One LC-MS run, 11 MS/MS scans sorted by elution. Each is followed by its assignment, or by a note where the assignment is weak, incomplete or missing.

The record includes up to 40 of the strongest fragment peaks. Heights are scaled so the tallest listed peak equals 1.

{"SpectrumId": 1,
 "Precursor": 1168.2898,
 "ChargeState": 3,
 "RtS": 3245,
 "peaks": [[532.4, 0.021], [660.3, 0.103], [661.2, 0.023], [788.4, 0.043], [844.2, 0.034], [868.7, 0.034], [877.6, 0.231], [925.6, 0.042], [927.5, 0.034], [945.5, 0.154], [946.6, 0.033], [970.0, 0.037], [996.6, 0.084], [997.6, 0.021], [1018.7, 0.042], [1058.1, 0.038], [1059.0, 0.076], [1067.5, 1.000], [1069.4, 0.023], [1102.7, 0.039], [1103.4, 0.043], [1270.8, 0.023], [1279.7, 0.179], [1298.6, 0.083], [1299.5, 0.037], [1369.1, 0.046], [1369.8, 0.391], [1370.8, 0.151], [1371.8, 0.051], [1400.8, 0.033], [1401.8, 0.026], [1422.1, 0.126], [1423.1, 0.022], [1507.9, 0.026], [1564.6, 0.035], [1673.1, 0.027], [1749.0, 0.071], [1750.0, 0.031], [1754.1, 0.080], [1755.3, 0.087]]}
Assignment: (+229.16)-SSQQPSTPQQAPPGQPQQGTFVAHK(+42.01)EIK(+229.16) isolated at M+1
Confidence: 80%
Competing matches: (+229.16)-SSQQPSTPQQ(+0.98)APPGQPQQGTFVAHK(+42.01)EIK(+229.16) (prob. 5%); something else (prob. 15%)
Ions assigned under the best match: 788.4 [y(4)], 925.6 [y(5)], 996.6 [y(6)], 1400.8 [y(10)], 1754.1 [y(13)], 877.6 [y(13) 2+], 970.0 [y(15) 2+], 1018.7 [y(16) 2+], 1067.5 [y(17) 2+], 1102.7 [y(18) 2+], 1279.7 [y(21) 2+], 1422.1 [y(24) 2+], 532.4 [b(3)], 660.3 [b(4)], 945.5 [b(7)], 1298.6 [b(10)], 1369.8 [b(11)], 1749.0 [b(15)], 1058.1 [y(17)-H2O 2+], 927.5 [b(7)-H2O], 661.2 [b(4) iso1], 946.6 [b(7) iso1], 997.6 [y(6) iso1], 1299.5 [b(10) iso1], 1370.8 [b(11) iso1], 1401.8 [y(10) iso1], 1750.0 [b(15) iso1], 1755.3 [y(13) iso1]

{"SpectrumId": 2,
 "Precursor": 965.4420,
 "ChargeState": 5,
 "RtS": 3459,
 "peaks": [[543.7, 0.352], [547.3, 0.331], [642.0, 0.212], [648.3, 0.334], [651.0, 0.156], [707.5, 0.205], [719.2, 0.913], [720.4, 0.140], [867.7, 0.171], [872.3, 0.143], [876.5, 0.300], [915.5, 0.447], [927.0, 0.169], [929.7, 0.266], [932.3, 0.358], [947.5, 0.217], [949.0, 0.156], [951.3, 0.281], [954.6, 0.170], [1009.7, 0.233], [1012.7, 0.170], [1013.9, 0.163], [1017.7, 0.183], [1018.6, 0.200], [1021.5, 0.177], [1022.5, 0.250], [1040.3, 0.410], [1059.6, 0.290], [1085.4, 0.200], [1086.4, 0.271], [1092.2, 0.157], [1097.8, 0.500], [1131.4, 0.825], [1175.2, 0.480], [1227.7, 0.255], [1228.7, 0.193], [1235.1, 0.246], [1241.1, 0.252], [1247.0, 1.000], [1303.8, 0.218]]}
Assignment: (+229.16)-DSESAPVK(+42.01)GGTMTDLDEQEDESM(+15.99)ETTGK(+229.16)DEDENSTGNK(+229.16) isolated at M+1
Confidence: 60%
Competing matches: (+229.16)-DSESAPVK(+42.01)GGTM(+15.99)TDLDEQEDESMETTGK(+229.16)DEDENSTGNK(+229.16) isolated at M+1 (prob. 25%)
Ions assigned under the best match: 547.3 [y(3)], 876.5 [y(12) 2+], 927.0 [y(13) 2+], 1021.5 [y(23) 3+], 1097.8 [y(25) 3+], 1175.2 [y(27) 3+], 1227.7 [y(29) 3+], 1247.0 [y(30) 3+], 719.2 [b(5)], 915.5 [b(7)], 1085.4 [b(8)], 543.7 [b(8) 2+], 651.0 [b(11) 2+], 648.3 [y(4) or b(4)], 1131.4 [b(19) 2+ or y(26) 3+], 720.4 [b(5) iso1]

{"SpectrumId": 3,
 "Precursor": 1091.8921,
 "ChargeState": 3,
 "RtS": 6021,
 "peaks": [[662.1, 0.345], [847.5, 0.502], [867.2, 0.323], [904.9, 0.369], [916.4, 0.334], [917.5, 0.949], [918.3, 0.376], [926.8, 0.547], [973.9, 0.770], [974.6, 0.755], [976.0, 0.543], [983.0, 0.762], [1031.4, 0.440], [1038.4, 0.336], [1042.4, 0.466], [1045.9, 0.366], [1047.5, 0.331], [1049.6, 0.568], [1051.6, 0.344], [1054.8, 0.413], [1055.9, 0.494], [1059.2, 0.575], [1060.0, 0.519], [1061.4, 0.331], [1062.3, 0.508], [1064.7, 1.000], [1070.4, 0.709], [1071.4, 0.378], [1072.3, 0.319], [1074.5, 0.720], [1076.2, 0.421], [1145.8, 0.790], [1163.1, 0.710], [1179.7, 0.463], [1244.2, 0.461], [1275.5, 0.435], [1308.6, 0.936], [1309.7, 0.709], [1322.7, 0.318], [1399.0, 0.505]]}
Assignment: (+229.16)-IDAHLNK(+42.01)VC(+57.02)PTTETIYNDEFYTK(+229.16) isolated at M+1
Confidence: 85%
Competing matches: something else (prob. 15%)
Cleavages seen: 6 of 22 | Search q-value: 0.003
Ions assigned: 916.4 [y(5)], 1145.8 [y(7)], 1308.6 [y(8)], 976.0 [y(14) 2+], 1322.7 [b(9)], 662.1 [b(9) 2+], 926.8 [b(14) 2+], 983.0 [b(15) 2+], 1064.7 [b(16) 2+], 1399.0 [b(21) 2+], 1309.7 [y(8) iso1]

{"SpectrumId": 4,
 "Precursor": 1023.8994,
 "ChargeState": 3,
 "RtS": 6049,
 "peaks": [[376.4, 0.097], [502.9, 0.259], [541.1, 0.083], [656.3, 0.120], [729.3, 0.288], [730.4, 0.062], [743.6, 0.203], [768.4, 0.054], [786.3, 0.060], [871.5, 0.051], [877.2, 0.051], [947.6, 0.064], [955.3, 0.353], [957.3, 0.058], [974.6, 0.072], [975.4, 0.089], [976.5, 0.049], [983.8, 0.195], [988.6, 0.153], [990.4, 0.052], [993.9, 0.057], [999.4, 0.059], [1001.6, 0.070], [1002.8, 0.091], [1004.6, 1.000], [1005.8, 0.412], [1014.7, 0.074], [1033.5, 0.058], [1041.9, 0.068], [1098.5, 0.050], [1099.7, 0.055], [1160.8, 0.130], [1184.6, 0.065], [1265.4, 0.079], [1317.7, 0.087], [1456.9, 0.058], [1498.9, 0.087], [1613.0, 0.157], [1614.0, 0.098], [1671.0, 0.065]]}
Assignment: (+229.16)-ANQISPSNSSLK(+42.01)NPQAGVPPFSSLK(+229.16) isolated at M+1
Confidence: 85%
Competing matches: something else (prob. 15%)
Cleavages seen: 9 of 24 | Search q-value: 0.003
Ions assigned: 376.4 [y(1)], 1004.6 [y(7)], 502.9 [y(7) 2+], 1160.8 [y(9)], 1456.9 [y(12)], 729.3 [y(12) 2+], 786.3 [y(13) 2+], 1014.7 [y(17) 2+], 656.3 [b(4)], 743.6 [b(5)], 1041.9 [b(8)], 1498.9 [b(12)], 1613.0 [b(13)], 955.3 [b(16) 2+], 983.8 [b(17) 2+], 1033.5 [b(18) 2+], 974.6 [b(17)-H2O 2+], 1614.0 [b(13) iso1]

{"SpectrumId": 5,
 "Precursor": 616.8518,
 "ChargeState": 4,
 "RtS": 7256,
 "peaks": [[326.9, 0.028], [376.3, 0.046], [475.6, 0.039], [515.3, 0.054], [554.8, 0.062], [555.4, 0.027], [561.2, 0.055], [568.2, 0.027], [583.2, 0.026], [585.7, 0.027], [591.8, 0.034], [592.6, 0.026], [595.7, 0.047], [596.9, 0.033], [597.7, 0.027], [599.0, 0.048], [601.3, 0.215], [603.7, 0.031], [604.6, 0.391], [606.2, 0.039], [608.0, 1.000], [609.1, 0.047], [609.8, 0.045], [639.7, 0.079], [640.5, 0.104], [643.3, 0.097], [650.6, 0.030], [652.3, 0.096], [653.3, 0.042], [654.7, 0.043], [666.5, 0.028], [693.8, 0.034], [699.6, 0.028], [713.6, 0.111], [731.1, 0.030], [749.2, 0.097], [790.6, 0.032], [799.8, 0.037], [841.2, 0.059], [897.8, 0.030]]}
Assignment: (+229.16)-RFLNSGGFIGFATTIHQIVR isolated at M+1
Confidence: 98%
Cleavages seen: 3 of 19 | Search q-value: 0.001
Ions assigned: 652.3 [y(5)], 713.6 [b(11) 2+], 749.2 [b(12) 2+], 653.3 [y(5) iso1]

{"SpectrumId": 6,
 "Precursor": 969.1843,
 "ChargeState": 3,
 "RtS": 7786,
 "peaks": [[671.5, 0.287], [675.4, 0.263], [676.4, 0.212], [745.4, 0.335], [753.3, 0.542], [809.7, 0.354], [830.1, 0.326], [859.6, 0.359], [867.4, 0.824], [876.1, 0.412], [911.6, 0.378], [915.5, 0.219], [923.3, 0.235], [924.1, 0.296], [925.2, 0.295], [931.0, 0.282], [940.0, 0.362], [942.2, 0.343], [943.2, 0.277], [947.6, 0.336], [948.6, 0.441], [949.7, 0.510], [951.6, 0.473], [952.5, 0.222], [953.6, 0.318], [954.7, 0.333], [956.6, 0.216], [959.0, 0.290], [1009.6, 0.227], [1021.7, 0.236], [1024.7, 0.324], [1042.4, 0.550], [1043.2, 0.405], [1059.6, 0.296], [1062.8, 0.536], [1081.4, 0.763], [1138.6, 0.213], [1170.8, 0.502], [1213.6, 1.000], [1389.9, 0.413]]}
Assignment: (+229.16)-SMIASTAITVHYLDLSLNPSGEVTR isolated at M+1
Confidence: 70%
Competing matches: something else (prob. 30%)
Ions assigned: 745.4 [y(7)], 859.6 [y(8)], 1059.6 [y(10)], 671.5 [b(11) 2+], 753.3 [b(12) 2+], 809.7 [b(13) 2+], 867.4 [b(14) 2+], 923.3 [b(15) 2+]

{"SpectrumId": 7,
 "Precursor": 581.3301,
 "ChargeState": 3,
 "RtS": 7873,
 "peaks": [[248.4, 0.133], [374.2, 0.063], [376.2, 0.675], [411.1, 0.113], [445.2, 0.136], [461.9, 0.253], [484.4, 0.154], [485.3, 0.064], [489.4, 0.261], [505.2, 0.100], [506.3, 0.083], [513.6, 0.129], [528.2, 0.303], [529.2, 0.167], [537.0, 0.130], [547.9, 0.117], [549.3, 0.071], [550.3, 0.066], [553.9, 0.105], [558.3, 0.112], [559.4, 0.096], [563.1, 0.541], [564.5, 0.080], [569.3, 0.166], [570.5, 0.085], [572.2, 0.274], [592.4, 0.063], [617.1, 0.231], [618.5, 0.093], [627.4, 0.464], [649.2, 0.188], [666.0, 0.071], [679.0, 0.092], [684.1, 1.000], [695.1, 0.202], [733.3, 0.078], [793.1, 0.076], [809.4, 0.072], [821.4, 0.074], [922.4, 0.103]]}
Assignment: (+229.16)-M(+15.99)ILFAFGSALAQAR isolated at M+1
Confidence: 80%
Competing matches: something else (prob. 20%)
Ions assigned: 374.2 [y(3)], 445.2 [y(4)], 558.3 [y(5)], 821.4 [b(5)], 513.6 [b(7) 2+], 592.4 [b(9) 2+], 649.2 [b(10) 2+], 684.1 [b(11) 2+], 547.9 [b(8)-H2O 2+]

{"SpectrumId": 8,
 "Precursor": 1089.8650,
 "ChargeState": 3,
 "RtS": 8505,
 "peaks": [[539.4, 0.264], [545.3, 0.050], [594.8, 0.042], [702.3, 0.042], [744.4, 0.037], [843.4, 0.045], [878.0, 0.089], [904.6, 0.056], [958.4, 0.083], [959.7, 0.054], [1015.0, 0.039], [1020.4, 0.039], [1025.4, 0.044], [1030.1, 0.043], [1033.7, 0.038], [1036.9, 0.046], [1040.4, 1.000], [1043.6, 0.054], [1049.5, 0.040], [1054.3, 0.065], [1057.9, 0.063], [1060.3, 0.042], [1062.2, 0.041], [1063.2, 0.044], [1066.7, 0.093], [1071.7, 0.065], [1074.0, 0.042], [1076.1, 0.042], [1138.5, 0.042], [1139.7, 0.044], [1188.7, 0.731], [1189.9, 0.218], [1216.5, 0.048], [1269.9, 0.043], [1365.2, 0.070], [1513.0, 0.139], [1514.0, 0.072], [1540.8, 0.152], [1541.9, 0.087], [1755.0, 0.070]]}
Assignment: (+229.16)-SGDAAIVDMVPGK(+42.01)PMC(+57.02)VESFSDYPPLGR isolated at M+1
Confidence: 90%
Cleavages seen: 9 of 27 | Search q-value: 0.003
Ions assigned: 539.4 [y(5)], 702.3 [y(6)], 904.6 [y(8)], 1138.5 [y(10)], 1755.0 [y(15)], 878.0 [y(15) 2+], 1040.4 [y(18) 2+], 744.4 [b(6)], 843.4 [b(7)], 958.4 [b(8)], 1188.7 [b(10)], 1513.0 [b(13)], 1033.7 [y(9)-H2O], 1071.7 [b(9)-H2O], 1189.9 [b(10) iso1], 1514.0 [b(13) iso1]

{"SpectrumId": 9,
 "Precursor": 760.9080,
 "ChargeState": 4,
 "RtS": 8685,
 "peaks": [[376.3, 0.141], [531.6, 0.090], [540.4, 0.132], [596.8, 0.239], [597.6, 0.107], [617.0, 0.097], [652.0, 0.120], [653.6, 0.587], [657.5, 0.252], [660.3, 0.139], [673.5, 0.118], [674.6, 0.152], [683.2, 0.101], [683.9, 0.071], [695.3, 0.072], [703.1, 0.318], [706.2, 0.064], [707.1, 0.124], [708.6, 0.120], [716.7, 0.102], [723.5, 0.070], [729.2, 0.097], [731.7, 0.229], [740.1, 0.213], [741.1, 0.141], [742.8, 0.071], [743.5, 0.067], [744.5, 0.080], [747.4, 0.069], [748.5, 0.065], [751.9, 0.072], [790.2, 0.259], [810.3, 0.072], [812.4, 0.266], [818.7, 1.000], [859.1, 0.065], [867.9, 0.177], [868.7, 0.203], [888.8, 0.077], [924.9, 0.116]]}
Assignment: (+229.16)-NLFPNTYLIVGVC(+57.02)SDELTHNFK(+229.16) isolated at M+1
Confidence: 99%
Cleavages seen: 6 of 21 | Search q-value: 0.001
Ions assigned: 376.3 [y(1)], 660.3 [y(9) 2+], 790.2 [y(11) 2+], 818.7 [y(12) 2+], 867.9 [y(13) 2+], 924.9 [y(14) 2+], 653.6 [b(9) 2+], 731.7 [b(11) 2+], 859.1 [y(13)-H2O 2+], 617.0 [y(8) 2+ or y(14) 3+]

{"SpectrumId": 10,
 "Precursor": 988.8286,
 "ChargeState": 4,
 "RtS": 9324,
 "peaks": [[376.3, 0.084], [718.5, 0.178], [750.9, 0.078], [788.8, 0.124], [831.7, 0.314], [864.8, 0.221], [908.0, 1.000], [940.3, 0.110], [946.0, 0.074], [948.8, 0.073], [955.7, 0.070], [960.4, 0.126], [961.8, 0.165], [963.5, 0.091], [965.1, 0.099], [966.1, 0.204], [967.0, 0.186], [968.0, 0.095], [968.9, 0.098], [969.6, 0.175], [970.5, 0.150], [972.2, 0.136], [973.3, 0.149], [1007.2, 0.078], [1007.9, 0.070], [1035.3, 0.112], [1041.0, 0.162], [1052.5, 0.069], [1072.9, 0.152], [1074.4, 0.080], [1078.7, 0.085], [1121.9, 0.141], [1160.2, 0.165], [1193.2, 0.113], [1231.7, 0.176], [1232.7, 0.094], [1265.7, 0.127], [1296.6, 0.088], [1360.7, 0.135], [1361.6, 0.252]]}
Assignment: (+229.16)-MQIFVK(+229.16)TLTGK(+229.16)TITLEVEPSDTIENVK(+229.16) isolated at M+1
Confidence: 98%
Cleavages seen: 10 of 26 | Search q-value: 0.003
Ions assigned: 376.3 [y(1)], 718.5 [y(4)], 831.7 [y(5)], 1231.7 [y(9)], 1360.7 [y(10)], 750.9 [b(14) 3+], 788.8 [b(15) 3+], 1296.6 [b(17) 2+], 864.8 [b(17) 3+], 908.0 [b(18) 3+], 940.3 [b(19) 3+], 1007.2 [b(21) 3+], 1078.7 [b(23) 3+], 1121.9 [b(24) 3+], 1232.7 [y(9) iso1]

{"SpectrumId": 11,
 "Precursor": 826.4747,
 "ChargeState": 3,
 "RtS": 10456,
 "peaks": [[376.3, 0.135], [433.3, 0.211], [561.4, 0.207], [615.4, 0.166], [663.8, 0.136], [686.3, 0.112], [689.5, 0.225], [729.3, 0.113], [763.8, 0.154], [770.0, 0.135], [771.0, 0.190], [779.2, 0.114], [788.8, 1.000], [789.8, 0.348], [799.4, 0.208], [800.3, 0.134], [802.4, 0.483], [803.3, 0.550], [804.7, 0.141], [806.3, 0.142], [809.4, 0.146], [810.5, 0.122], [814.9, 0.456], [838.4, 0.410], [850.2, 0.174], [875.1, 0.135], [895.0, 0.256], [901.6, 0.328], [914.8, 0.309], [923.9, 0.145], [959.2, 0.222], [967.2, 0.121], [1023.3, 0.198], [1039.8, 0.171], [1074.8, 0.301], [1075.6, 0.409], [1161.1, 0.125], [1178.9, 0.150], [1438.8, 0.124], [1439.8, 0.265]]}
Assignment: none found

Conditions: The material is from Homo sapiens. Digestion enzyme: trypsin. Run on Orbitrap Fusion, fragmented with CID. Fragments were measured at unit resolution, so match them within 0.5 m/z.